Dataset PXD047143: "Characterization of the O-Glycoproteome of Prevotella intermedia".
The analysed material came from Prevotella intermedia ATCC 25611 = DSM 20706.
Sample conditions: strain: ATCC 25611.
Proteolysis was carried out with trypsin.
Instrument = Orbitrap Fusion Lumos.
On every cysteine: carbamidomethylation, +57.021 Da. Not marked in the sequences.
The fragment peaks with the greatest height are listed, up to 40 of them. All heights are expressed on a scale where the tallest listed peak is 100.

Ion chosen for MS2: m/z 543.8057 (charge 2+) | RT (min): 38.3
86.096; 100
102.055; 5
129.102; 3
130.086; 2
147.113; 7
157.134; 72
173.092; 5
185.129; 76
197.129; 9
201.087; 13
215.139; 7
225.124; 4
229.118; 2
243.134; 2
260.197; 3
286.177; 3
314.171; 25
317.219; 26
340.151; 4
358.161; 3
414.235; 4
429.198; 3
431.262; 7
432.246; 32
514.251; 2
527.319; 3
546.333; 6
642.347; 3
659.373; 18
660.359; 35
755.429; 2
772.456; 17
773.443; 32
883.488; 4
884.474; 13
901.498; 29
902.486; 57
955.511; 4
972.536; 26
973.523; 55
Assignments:
mz,ion
86.096,imm(L/I)
102.055,imm(E)
129.102,y1-18
130.086,y1-17
147.113,y1
157.134,a2
185.129,b2
215.139,internal LE-28
225.124,internal LE-18
229.118,internal DI
243.134,internal LE
260.197,y2
286.177,a3
314.171,b3
340.151,internal LED-18
358.161,internal LED
429.198,b4
527.319,y5-18
755.429,y7-18
773.443,y7
884.474,y8-18
902.486,y8
Sequence: ALEDIGLDIK
Posterior probability: 80%
Alternative assignments: ALEDILGDIK (prob. 10%)
Two adjacent residues could be the other way round.
Likely interfering peptide: IAEIDLNGLK, charge 2, m/z 543.31; its peaks: y3 317.219, y4 431.262, y6 659.373, y7 772.456, y8 901.498, y9 972.536